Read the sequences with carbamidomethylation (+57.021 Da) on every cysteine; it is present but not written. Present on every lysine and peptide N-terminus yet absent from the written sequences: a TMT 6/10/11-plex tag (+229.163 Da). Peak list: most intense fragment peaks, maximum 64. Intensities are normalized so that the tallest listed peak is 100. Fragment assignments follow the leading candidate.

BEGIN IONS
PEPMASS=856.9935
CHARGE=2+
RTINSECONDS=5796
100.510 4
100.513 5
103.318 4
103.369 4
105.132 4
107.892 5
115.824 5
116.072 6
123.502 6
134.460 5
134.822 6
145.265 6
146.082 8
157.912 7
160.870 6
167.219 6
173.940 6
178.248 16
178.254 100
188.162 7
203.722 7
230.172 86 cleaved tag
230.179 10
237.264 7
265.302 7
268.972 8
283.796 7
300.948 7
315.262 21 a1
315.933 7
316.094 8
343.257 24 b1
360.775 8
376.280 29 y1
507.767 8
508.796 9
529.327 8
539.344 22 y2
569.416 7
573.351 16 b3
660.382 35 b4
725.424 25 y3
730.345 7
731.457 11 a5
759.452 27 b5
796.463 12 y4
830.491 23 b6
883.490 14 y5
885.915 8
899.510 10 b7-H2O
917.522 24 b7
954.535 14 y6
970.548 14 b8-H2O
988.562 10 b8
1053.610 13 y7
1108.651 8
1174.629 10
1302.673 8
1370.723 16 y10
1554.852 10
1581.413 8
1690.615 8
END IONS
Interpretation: ITESVASAWYK - confident
Modifications: only the fixed ones | Chemical formula: C74[13C]8H127N15[15N]2O22 | Calculated mass: 1711.9551 Da | Mass error: +10.1 ppm | Share of listed intensity explained: 53% | Backbone bonds with an ion: 9 of 10 | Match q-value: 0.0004 | Protein: Nickel-dependent hydrogenase large subunit (Dhaf_3270, B8G2D8) | Observed mass: 1711.972 Da | Residues the ladder does not order: T2-E3

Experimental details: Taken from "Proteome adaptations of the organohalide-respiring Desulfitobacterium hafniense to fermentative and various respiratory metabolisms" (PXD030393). Source organism: Desulfitobacterium hafniense DCB-2. Sample details: strain: DCB-2; material: cells; extract: OFF-Gel peptide fraction; fraction: 06. The proteins underwent trypsin digestion. Run on Orbitrap Fusion Lumos, fragmented with HCD.